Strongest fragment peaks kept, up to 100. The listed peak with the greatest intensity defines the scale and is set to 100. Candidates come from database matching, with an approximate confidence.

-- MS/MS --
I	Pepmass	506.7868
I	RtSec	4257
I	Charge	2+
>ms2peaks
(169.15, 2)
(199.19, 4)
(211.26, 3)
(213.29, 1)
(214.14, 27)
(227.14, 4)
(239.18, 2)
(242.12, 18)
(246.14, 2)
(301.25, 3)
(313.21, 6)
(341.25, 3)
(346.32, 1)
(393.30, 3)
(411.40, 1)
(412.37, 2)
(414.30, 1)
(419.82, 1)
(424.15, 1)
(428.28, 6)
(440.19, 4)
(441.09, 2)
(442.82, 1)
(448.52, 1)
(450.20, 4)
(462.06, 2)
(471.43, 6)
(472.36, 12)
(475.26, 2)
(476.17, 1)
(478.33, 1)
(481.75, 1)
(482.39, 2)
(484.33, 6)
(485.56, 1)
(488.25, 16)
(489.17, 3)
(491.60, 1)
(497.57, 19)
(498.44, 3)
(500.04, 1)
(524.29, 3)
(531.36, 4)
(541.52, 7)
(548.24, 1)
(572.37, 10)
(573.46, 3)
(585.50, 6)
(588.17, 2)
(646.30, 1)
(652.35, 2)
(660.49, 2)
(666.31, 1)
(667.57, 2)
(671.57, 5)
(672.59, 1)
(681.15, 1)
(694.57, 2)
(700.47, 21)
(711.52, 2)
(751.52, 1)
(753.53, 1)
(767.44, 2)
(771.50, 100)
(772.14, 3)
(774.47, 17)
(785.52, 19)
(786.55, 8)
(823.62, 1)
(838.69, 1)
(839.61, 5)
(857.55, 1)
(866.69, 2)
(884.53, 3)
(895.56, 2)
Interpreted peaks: 214.14 -> a2, 242.12 -> b2, 313.21 -> b3, 428.28 -> b4, 472.36 -> y4, 497.57 -> p-H2O^2+, 585.50 -> y5, 700.47 -> y6, 767.44 -> b7, 771.50 -> y7, 884.53 -> y8
Likeliest peptide: [+57.0215]-ALADLPEVK (prob. 0.70)
Precursor neutral mass: 1011.559 Da

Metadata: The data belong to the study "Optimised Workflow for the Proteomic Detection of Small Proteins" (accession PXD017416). The sample comes from Bacillus subtilis subsp. subtilis str. 168. Peptides were produced with trypsin as the protease. How were the ions fragmented? By CID. Expect fragment mass errors of up to 0.5 m/z.